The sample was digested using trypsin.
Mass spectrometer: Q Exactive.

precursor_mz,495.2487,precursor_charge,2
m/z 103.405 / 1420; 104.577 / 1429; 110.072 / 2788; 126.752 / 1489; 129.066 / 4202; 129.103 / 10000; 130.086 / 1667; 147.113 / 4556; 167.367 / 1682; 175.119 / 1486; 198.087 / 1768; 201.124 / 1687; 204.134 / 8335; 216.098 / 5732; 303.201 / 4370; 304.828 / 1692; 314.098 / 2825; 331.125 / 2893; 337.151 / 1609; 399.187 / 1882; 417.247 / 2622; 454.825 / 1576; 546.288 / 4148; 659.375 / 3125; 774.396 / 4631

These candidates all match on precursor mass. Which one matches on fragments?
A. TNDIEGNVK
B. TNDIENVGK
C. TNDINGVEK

B. In terms of matched b and y ions, the counts are 7 for A, 9 for B and 6 for C.

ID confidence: very strong, 99%
Marked peaks:
129.103  y1-H2O
204.134  y2
216.098  b2
774.396  y7
147.113  y1
303.201  y3
546.288  y5
659.375  y6
331.125  b3
314.098  b3-NH3
417.247  y4
198.087  b2-H2O
130.086  y1-NH3